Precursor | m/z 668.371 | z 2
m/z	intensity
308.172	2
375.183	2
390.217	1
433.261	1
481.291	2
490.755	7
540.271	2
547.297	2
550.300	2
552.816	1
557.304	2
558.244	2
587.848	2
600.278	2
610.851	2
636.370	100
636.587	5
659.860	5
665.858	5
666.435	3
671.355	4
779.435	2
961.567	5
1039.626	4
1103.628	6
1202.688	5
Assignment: ARM[Oxidation]PPPLPARVD - 90%
PTMs: oxidation on M3; Molecular formula: C58H98N18O16S; Share of listed intensity explained: 77%; Protein: Glial fibrillary acidic protein (Cadr_000019499, A0A5N4D3W8)
Assignments: 375.183 b3+; 390.217 b7++; 481.291 y9++; 540.271 y5-NH3+; 557.304 y5+; 636.370 p-CH4SO++; 659.860 p-NH3++; 779.435 b7+; 961.567 y9+; 1039.626 b10-CH4SO+; 1103.628 b10+; 1202.688 b11+

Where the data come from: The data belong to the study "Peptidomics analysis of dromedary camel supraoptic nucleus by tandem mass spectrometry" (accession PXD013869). organism=Camelus dromedarius. The sample: run type: fraction series; material: supraoptic nucleus; setting: summer; extract: aqueous 2,5-dihydroxybenzoic acid extract, C18 HPLC fraction. Keep in mind that nobody digested this sample with a protease before measuring it. MS/MS acquired on impact HD.